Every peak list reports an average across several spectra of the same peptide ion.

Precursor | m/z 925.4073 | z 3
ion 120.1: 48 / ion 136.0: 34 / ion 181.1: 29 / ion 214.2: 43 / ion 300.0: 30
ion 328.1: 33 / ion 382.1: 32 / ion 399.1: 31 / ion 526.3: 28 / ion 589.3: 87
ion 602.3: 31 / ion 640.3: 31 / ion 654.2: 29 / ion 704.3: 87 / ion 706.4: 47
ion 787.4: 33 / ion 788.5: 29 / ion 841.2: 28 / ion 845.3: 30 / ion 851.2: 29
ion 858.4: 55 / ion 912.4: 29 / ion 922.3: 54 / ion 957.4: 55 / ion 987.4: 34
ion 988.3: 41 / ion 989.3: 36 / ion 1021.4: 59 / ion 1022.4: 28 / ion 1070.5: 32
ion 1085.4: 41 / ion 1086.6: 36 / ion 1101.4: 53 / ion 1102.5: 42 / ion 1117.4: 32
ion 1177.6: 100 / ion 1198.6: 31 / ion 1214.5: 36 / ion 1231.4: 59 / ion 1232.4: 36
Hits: {"EEFSHTEQENPTFLYAM(+15.99)PM(+15.99)SPTR": "90%"}
Formula: C120H176N30O42S2; Calculated monoisotopic mass: 2773.2000 Da; Matched intensity: 34%
Annotated peaks: 120.1 [Imm-F], 136.0 [Imm-Y], 704.3 [y6], 706.4 [b12-H2O 2+], 845.3 [b14 2+], 851.2 [y7], 922.3 [y8], 988.3 [b8], 1085.4 [y9], 1117.4 [b9], 1198.6 [y10], 1231.4 [b10], 1232.4 [b10 isotope]

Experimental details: Sample: Zea mays. Fragmentation was carried out by HCD. Fragment masses are of low resolution, good to about 0.5 m/z.